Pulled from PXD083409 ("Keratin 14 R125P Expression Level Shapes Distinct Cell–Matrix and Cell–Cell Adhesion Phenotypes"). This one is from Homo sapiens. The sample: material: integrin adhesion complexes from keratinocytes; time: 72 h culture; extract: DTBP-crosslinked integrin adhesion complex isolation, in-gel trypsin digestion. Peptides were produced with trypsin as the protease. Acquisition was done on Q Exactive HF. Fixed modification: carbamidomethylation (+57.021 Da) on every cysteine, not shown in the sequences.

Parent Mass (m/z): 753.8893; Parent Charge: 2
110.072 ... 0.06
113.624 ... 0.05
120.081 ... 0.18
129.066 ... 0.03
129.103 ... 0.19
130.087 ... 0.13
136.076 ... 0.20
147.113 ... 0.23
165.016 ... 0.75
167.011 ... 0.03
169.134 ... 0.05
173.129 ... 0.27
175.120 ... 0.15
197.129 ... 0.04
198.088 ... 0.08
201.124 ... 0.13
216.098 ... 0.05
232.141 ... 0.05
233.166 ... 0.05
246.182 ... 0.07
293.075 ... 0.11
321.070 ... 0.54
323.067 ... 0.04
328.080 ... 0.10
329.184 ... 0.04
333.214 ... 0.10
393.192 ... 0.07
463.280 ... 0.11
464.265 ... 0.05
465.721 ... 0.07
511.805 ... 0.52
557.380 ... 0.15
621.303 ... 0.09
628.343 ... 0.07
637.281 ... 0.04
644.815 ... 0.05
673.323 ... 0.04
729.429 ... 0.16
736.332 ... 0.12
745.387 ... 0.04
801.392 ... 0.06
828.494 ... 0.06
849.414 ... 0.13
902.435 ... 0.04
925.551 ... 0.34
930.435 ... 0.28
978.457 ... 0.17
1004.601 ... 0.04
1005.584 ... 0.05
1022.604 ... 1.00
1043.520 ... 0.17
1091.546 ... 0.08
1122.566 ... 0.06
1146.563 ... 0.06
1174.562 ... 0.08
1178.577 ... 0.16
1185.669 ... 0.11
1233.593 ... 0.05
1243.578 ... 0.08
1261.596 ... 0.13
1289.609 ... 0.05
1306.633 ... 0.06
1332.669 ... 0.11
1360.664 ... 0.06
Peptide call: [-17.0265]-QLREYQELMSVK [99%]
Mods: cyclisation to pyroglutamate on the N-terminus; Calculated mass: 1505.7548 Da; Explained intensity: 25%; Bond coverage: 6 of 11; Residues whose order the peaks leave open: Q1-Q6
Peaks accounted for:
m/z 129.10: y1-H2O
m/z 130.09: y1-NH3
m/z 136.08: imm(Y)
m/z 147.11: y1
m/z 197.13: a2
m/z 246.18: y2
m/z 333.21: y3
m/z 465.72: b7^2
m/z 801.39: b6
m/z 902.44: a7
m/z 930.44: b7
m/z 1043.52: b8
m/z 1146.56: a9
m/z 1174.56: b9
m/z 1233.59: a10
m/z 1243.58: b10-H2O
m/z 1261.60: b10
m/z 1332.67: a11
m/z 1360.66: b11